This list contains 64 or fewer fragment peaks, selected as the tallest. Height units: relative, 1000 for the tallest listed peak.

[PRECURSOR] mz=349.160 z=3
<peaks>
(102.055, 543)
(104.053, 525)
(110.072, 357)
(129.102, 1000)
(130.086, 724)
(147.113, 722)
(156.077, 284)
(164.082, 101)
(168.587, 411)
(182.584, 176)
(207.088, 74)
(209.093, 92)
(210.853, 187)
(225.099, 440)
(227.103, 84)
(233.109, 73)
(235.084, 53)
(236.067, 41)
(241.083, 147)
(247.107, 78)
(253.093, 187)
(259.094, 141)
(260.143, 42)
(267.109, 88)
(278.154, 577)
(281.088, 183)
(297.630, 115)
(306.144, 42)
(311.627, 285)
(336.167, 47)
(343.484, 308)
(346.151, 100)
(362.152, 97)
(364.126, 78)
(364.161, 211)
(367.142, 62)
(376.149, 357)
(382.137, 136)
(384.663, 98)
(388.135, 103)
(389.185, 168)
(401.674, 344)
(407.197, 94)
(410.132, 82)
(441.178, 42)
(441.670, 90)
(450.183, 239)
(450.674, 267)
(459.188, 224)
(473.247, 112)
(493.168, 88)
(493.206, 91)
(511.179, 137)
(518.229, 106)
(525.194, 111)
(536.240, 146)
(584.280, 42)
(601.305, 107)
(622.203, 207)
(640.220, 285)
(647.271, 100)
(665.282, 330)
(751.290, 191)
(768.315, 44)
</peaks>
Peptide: KN(+0.98)HEEEMK
Conf.: high
Theoretical neutral mass: 1044.4546 Da; Share of listed intensity explained: 78%; Bond coverage: 7 of 7; Precursor neutral mass: 1044.458 Da
Explained peaks:
<peaks>
(102.055, 543) = E immonium
(104.053, 525) = M immonium
(110.072, 357) = H immonium
(129.102, 1000) = y1-H2O
(130.086, 724) = y1-NH3
(147.113, 722) = y1
(156.077, 284) = ?
(164.082, 101) = ?
(168.587, 411) = ?
(182.584, 176) = b3-NH3++
(207.088, 74) = ?
(209.093, 92) = ?
(210.853, 187) = ?
(225.099, 440) = internal N(+0.98)H-CO
(227.103, 84) = b2-NH3
(233.109, 73) = ?
(235.084, 53) = ?
(236.067, 41) = ?
(241.083, 147) = internal EE-H2O
(247.107, 78) = b4-NH3++
(253.093, 187) = internal N(+0.98)H
(259.094, 141) = internal EE
(260.143, 42) = y2-H2O
(267.109, 88) = internal HE
(278.154, 577) = y2
(281.088, 183) = ?
(297.630, 115) = ?
(306.144, 42) = ?
(311.627, 285) = b5-NH3++
(336.167, 47) = ?
(343.484, 308) = precursor-NH3+++
(346.151, 100) = ?
(362.152, 97) = ?
(364.126, 78) = internal N(+0.98)HE-H2O
(364.161, 211) = b3-NH3
(367.142, 62) = ?
(376.149, 357) = b6-NH3++
(382.137, 136) = internal N(+0.98)HE
(384.663, 98) = b6++
(388.135, 103) = internal EEE
(389.185, 168) = y3-H2O
(401.674, 344) = y6++
(407.197, 94) = y3
(410.132, 82) = ?
(441.178, 42) = b7-H2O++
(441.670, 90) = b7-NH3++
(450.183, 239) = b7++
(450.674, 267) = y7-NH3++
(459.188, 224) = y7++
(473.247, 112) = ?
(493.168, 88) = ?
(493.206, 91) = b4-NH3
(511.179, 137) = internal N(+0.98)HEE
(518.229, 106) = y4-H2O
(525.194, 111) = internal HEEE
(536.240, 146) = y4
(584.280, 42) = ?
(601.305, 107) = ?
(622.203, 207) = ?
(640.220, 285) = ?
(647.271, 100) = y5-H2O
(665.282, 330) = y5
(751.290, 191) = b6-NH3
(768.315, 44) = b6
</peaks>

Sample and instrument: Species sampled: Homo sapiens. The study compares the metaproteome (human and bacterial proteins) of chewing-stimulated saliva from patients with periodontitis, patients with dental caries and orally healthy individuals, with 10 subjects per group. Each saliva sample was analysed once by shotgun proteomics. Conditions of this sample: material: stimulated saliva; extract: LysC and trypsin digest; method: nano-LC C18 reversed phase, Q Exactive HF, top12 DDA HCD. Proteins were proteolysed with trypsin. Fragmentation method: HCD.